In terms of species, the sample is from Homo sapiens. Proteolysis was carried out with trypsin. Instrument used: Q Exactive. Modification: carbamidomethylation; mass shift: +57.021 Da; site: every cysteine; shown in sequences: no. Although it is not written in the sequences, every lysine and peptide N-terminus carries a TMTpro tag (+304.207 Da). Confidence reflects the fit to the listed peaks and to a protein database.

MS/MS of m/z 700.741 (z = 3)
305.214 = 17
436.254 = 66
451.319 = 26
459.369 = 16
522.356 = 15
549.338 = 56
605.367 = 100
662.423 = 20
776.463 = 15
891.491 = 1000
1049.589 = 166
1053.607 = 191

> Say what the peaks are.
* 305.214 = cleaved tag
* 436.254 = b1
* 451.319 = y1
* 522.356 = y2
* 549.338 = b2
* 605.367 = y8^2
* 662.423 = b3
* 776.463 = b4
* 891.491 = b5

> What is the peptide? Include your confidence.
MIINDPRYSALAK, firm

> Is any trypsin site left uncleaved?
1, C-terminal to R7.